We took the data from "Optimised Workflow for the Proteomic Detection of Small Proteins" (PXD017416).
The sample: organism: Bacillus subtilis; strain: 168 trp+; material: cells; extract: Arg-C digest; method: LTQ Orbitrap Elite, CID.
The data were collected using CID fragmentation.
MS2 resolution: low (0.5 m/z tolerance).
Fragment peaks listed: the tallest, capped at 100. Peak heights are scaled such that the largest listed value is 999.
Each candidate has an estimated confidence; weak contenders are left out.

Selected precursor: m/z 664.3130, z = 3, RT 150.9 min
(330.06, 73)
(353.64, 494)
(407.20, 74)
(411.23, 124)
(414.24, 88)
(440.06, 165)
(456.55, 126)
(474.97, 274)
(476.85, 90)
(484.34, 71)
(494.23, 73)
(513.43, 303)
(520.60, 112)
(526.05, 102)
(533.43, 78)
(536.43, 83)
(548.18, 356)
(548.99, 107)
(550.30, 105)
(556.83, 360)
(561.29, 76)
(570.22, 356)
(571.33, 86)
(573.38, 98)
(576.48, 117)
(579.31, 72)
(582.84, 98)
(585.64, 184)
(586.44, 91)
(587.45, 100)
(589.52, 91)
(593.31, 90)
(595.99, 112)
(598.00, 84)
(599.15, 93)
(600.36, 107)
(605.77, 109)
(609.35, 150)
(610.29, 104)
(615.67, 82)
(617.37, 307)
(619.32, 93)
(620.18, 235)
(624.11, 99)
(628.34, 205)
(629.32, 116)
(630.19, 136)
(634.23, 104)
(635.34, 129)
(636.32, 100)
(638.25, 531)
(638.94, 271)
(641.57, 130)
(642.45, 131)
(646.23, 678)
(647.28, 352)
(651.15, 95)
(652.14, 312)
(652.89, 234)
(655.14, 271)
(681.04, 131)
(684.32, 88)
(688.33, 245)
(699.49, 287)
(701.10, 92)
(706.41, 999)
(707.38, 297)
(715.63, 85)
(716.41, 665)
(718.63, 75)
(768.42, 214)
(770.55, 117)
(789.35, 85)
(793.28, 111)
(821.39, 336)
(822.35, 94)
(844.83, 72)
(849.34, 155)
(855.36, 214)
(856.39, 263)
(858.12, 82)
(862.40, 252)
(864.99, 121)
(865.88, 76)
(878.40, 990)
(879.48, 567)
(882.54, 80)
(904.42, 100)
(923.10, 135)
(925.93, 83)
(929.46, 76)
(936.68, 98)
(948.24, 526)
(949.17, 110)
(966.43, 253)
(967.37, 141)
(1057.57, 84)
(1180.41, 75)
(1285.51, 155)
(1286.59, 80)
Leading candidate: LNEM(ox)IVYSFGDPSNNFK (99%)
Mods: oxidation on M4
Elemental formula: C89H131N21O29S
Precursor mass error: +1.5 ppm
Explained intensity: 35%
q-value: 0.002
Observed mass: 1989.917 Da
Peaks accounted for: y6²⁺ 353.64; y9²⁺ 513.43; y10²⁺ 556.83; y5 609.35; b5 617.37; y11²⁺ 638.25; y6 706.41; y6 M+1 707.38; b6 716.41; y7 821.39; y7 M+1 822.35; b15²⁺ 849.34; b7-NH3 862.40; y8 878.40; y15²⁺ 882.54; b16²⁺ 923.10; b8 966.43; b8 M+1 967.37